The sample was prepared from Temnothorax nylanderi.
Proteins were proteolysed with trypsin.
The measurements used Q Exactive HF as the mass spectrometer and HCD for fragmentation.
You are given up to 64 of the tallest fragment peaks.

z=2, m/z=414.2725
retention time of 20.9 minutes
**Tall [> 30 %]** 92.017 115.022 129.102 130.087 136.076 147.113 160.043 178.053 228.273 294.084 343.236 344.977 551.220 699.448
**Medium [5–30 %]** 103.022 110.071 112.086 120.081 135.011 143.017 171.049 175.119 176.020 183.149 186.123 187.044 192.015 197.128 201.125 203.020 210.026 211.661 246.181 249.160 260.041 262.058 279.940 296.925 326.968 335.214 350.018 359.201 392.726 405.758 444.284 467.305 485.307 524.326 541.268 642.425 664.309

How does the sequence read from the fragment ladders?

For the precursor at m/z 414.2725 in charge state 2+, the neutral mass is 826.530 Da.

y ions, from the C-terminus, starting at water plus a proton (19.018):
y1 147.113: +128.095 = K
y2 246.181: +99.068 = V
y3 343.236: +97.055 = P
y4 444.284: +101.048 = T
y6 642.425: +198.141 = maybe V + V
y7 699.448: +57.023 = G
From the final y ion to the full peptide (MH+): 128.09 = K

b ions read from the N-terminal end; the starting point is a proton (1.007):
b2 186.123: +185.116 = perhaps G + K (order unknown)
b? 485.307: +299.184 = an unread stretch
From: last b ion; to: whole peptide (MH+ - H2O); difference: 324.22 = an unread stretch

Combined: KG<198.141>TPVK. These steps give only the mass of each gap.

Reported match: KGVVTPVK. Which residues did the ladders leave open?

Gap 198.141 -> VV (198.137)
Peptide mass: 826.528 Da (calculated).

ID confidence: almost certain
Matched peaks: 147.113 (y1 +K); 246.181 (y2 +V); 343.236 (y3 +P); 444.284 (y4 +T); 642.425 (y6 +VV); 699.448 (y7 +G); 186.123 (b2 +KG); 485.307 (b5 +VVT); 129.102 (y1-H2O); 130.087 (y1-NH3); 467.305 (b5-H2O); 405.758 (precursor-NH3 2+)